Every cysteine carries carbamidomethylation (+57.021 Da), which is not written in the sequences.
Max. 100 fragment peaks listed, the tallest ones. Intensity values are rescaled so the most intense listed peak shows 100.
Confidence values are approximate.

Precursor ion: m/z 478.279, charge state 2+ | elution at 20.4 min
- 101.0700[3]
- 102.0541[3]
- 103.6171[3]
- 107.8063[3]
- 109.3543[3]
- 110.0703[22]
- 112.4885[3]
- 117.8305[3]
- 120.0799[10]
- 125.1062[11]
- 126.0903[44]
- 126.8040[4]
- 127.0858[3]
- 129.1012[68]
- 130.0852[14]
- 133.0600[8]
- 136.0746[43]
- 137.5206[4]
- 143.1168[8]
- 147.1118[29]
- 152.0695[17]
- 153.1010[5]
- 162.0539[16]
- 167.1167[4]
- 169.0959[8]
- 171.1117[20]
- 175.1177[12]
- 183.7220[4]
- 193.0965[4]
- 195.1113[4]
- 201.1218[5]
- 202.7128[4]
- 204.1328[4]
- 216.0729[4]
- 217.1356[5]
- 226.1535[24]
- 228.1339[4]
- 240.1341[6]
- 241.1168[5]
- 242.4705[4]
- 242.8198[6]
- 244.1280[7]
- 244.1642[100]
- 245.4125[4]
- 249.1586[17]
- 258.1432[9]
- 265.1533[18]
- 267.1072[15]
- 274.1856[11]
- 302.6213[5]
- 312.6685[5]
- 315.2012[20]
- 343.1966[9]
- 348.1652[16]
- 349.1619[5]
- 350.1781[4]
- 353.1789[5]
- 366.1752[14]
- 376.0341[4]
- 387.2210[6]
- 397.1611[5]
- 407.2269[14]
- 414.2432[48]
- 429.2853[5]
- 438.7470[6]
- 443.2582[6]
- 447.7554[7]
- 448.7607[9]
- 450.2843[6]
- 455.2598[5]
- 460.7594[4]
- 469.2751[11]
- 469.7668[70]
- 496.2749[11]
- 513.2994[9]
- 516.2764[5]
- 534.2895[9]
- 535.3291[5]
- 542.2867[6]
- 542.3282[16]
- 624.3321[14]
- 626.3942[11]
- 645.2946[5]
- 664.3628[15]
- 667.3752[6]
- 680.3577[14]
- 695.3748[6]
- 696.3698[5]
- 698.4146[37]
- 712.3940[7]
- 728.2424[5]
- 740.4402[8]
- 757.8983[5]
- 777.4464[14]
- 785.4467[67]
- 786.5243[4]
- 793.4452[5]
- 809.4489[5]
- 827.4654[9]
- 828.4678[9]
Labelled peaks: 244.1642 (y2); 469.7668 (prec-NH3^2); 129.1012 (y1-H2O); 785.4467 (y8); 698.4146 (y7); 147.1118 (y1); 226.1535 (y2-H2O); 315.2012 (y3); 171.1117 (b1); 542.3282 (y5); 130.0852 (y1-NH3); 624.3321 (b6-NH3); 469.2751 (prec-H2O^2); 496.2749 (b5-NH3); 343.1966 (internal SGVV); 258.1432 (b2); 513.2994 (b5); 143.1168 (a1); 244.1280 (internal SGV); 712.3940 (b7); 443.2582 (y4); 695.3748 (b7-NH3); 240.1341 (b2-H2O); 809.4489 (b8); 241.1168 (b2-NH3); 312.6685 (b6-NH3^2); 101.0700 (imm. Q)
Top hit: [Acetyl]-KSGVVQAPK - probable
Formula: C42H74N12O13; Calculated monoisotopic mass: 954.5498 Da; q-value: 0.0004; Taxon: Flavobacterium johnsoniae; Precursor neutral mass: 954.543 Da; Residues whose order the peaks leave open: G3-V4

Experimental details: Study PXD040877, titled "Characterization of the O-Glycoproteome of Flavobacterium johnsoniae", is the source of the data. The sample was obtained from Flavobacterium johnsoniae UW101. Sample conditions: strain: UW101; material: soluble fraction; extract: SDS-PAGE gel bands, trypsin digest. The peptides come from proteins digested with trypsin. Acquisition instrument: Orbitrap Fusion Lumos.